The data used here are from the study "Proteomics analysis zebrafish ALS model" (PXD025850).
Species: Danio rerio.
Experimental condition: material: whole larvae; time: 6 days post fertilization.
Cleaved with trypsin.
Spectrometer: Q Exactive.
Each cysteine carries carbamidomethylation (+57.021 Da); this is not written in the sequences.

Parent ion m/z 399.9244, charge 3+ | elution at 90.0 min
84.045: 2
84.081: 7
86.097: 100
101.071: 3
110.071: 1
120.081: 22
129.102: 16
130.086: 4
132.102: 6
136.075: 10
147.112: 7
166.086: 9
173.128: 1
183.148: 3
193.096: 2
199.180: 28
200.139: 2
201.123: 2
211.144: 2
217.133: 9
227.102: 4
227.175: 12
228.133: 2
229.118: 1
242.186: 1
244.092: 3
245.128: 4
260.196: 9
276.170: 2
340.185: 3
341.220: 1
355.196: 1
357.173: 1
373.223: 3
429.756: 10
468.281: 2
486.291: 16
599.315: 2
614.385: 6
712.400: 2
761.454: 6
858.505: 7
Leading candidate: ILLPFKPELK
Chance of being right: 0.99
Lower-ranked matches: none in contention
Molecular formula: C60H100N12O13; Precursor mass error: -1.6 ppm; Intensity explained: 86%; Bond coverage: 7 of 9; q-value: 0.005; Source protein: Apolipoprotein Bb, tandem duplicate 1 isoform X1 (apobb.1, A0A8M2B7H0); Observed mass: 1196.751 Da; Cleavage: one end was not made by the enzyme; Residues whose order the peaks leave open: P7-E8
What each peak is: 84.045 -> imm E-18; 84.081 -> imm K-17; 86.097 -> imm L/I; 120.081 -> imm F; 129.102 -> y1-18; 130.086 -> y1-17; 147.112 -> y1; 183.148 -> internal LP-28; 199.180 -> a2; 211.144 -> internal LP; 217.133 -> internal PF-28; 227.102 -> internal PE; 227.175 -> b2; 242.186 -> y2-18; 245.128 -> internal PF; 260.196 -> y2; 276.170 -> internal FK; 340.185 -> internal PEL; 355.196 -> internal KPE; 373.223 -> internal PFK; 429.756 -> y7(2+); 468.281 -> y4-18; 486.291 -> y4; 599.315 -> internal PFKPE; 614.385 -> y5; 712.400 -> internal PFKPEL; 761.454 -> y6; 858.505 -> y7